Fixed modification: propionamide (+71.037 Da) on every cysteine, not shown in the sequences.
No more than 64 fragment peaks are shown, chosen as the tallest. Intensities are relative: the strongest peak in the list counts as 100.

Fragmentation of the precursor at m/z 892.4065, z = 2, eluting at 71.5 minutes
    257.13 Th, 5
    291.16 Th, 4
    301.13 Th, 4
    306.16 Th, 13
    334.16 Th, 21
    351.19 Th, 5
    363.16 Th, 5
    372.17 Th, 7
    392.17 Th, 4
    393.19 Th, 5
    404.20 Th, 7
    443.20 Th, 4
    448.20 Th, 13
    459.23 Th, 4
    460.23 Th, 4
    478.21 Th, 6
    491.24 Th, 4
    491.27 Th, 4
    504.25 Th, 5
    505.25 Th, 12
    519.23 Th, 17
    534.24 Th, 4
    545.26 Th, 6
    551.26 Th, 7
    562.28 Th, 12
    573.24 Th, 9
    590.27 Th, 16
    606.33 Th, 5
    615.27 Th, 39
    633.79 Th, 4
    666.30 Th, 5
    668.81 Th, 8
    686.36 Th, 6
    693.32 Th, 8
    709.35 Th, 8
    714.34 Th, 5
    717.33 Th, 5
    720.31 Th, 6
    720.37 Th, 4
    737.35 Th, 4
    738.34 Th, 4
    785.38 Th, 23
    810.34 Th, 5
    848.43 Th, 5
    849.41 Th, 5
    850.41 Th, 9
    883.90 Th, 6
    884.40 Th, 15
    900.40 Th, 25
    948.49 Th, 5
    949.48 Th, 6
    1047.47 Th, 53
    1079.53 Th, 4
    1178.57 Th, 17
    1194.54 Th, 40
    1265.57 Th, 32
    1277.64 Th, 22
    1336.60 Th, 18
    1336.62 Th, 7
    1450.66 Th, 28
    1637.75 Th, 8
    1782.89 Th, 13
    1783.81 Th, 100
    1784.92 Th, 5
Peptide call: FWNAAFFDAVHCER (confidence 0.99)
Modifications: only the fixed ones
Molecular formula: C83H110N22O21S
Bond coverage: 10 of 13
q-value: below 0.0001
Species: Homo sapiens
Stretches of unproven order: F1-W2, C12-R14
Annotated peaks:
    257.13 Th, 5 ?
    291.16 Th, 4 ?
    301.13 Th, 4 int(WN)
    306.16 Th, 13 a2
    334.16 Th, 21 b2
    351.19 Th, 5 ?
    363.16 Th, 5 ?
    372.17 Th, 7 int(WNA)
    392.17 Th, 4 ?
    393.19 Th, 5 ?
    404.20 Th, 7 int(NAAF)
    443.20 Th, 4 int(WNAA)
    448.20 Th, 13 b3
    459.23 Th, 4 ?
    460.23 Th, 4 ?
    478.21 Th, 6 y3
    491.24 Th, 4 a4
    491.27 Th, 4 ?
    504.25 Th, 5 ?
    505.25 Th, 12 ?
    519.23 Th, 17 b4
    534.24 Th, 4 ?
    545.26 Th, 6 ?
    551.26 Th, 7 ?
    562.28 Th, 12 a5
    573.24 Th, 9 b5-NH3
    590.27 Th, 16 b5
    606.33 Th, 5 ?
    615.27 Th, 39 y4
    633.79 Th, 4 ?
    666.30 Th, 5 ?
    668.81 Th, 8 y11++
    686.36 Th, 6 ?
    693.32 Th, 8 ?
    709.35 Th, 8 ?
    714.34 Th, 5 y5
    717.33 Th, 5 ?
    720.31 Th, 6 b6-NH3
    720.37 Th, 4 ?
    737.35 Th, 4 b6
    738.34 Th, 4 ?
    785.38 Th, 23 y6
    810.34 Th, 5 ?
    848.43 Th, 5 ?
    849.41 Th, 5 ?
    850.41 Th, 9 ?
    883.90 Th, 6 p-NH3++
    884.40 Th, 15 ?
    900.40 Th, 25 y7
    948.49 Th, 5 ?
    949.48 Th, 6 ?
    1047.47 Th, 53 y8
    1079.53 Th, 4 ?
    1178.57 Th, 17 ?
    1194.54 Th, 40 y9
    1265.57 Th, 32 y10
    1277.64 Th, 22 ?
    1336.60 Th, 18 ?
    1336.62 Th, 7 y11
    1450.66 Th, 28 y12
    1637.75 Th, 8 ?
    1782.89 Th, 13 ?
    1783.81 Th, 100 p
    1784.92 Th, 5 ?

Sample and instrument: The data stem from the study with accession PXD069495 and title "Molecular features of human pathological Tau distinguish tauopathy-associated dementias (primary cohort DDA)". Sample: Homo sapiens. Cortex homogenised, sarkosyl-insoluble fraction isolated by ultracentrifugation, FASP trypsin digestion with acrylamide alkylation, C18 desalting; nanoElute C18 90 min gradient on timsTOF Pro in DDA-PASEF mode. Experimental condition: material: cerebral cortex; clinical group: chronic traumatic encephalopathy; extract: sarkosyl-insoluble fraction. Enzyme used for proteolysis: trypsin. The peptides were measured on timsTOF Pro.